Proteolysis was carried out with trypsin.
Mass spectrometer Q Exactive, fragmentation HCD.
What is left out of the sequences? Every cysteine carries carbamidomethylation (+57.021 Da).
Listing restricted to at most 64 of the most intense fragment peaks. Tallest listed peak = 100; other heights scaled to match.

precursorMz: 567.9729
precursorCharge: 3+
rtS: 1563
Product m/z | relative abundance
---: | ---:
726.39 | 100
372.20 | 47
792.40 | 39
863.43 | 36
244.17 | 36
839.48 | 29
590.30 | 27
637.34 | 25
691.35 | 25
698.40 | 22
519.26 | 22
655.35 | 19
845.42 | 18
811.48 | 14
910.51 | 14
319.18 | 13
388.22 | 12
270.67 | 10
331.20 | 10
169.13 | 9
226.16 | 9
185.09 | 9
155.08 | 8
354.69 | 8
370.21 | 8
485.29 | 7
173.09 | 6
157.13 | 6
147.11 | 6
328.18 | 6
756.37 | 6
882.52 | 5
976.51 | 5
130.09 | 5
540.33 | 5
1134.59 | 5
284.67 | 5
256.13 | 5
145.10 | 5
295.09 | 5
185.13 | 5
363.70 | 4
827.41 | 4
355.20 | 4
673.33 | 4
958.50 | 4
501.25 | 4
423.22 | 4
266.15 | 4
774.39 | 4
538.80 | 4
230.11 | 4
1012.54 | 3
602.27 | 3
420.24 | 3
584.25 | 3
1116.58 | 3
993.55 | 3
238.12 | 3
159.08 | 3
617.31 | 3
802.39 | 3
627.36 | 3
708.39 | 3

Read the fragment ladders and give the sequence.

In neutral form, the 3+ precursor at m/z 567.9729 has a mass of 1700.897 Da.

y-ion ladder, read starting at the C-terminus, from H2O plus a proton (19.018):
y1 147.11: +128.09 = K
y2 244.17: +97.06 = P
y3 331.20: +87.03 = S
y4 388.22: +57.02 = G
y5 519.26: +131.04 = M
y6 590.30: +71.04 = A
y7 691.35: +101.05 = T
y8 792.40: +101.05 = T
y9 863.43: +71.03 = A
y10 976.51: +113.08 = L/I
y12 1134.59: +158.08 = maybe A + S, or G + T; order not shown
Delta mass, final y ion to intact peptide (MH+): 567.31 = an unresolved gap

Beginning at a proton (1.007), read the b ions from the N-terminus:
b? 372.20: +371.19 = an unresolved gap
b? 655.35: +283.15 = maybe P + W; order not shown
b? 726.39: +71.04 = A
b? 839.48: +113.09 = L/I
b? 910.51: +71.03 = A

Given the precursor mass, the b ion at 372.20 and the y ion at 1134.59 break bonds that are 196.12 apart: maybe P + V; order not shown
Given the precursor mass, the b ion at 655.35 and the y ion at 1134.59 break bonds that are 87.03 apart: S

These steps get as far as <371.19><196.12>SALATTAMGSPK, leaving the gaps open. Each L may be isoleucine.

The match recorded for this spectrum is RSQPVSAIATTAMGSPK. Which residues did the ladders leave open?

RSQ accounts for the 371.19 gap (calc. 371.192).
PV accounts for the 196.12 gap (calc. 196.121).
Calculated mass 1700.888 Da; observed 1700.897 Da.

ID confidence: high, 99%
Identified fragments: y1 at 147.11, y2 at 244.17, y3 at 331.20, y4 at 388.22, y5 at 519.26, y6 at 590.30, y7 at 691.35, y8 at 792.40, y9 at 863.43, y10 at 976.51, y12 at 1134.59, b3 at 372.20, b5^2+ at 284.67, b6 at 655.35, b6^2+ at 328.18, b7 at 726.39, b7^2+ at 363.70, b8 at 839.48, b8^2+ at 420.24, b9 at 910.51, y1-17 at 130.09, y2-18 at 226.16, y4-18 at 370.21, y5-18 at 501.25, y7-18 at 673.33, y8-18 at 774.39, y9-18 at 845.42, y9-18^2+ at 423.22, y10-18 at 958.50, y12-18 at 1116.58, b6-18 at 637.34, b6-18^2+ at 319.18, b7-18 at 708.39, b7-18^2+ at 354.69, b10-18 at 993.55, a6 at 627.36, a7 at 698.40, a8 at 811.48, a9 at 882.52, int. AT-28 at 145.10, int. AT-18 at 155.08, int. AI-28 at 157.13, int. SA at 159.08, int. AT at 173.09, int. SP at 185.09, int. AI at 185.13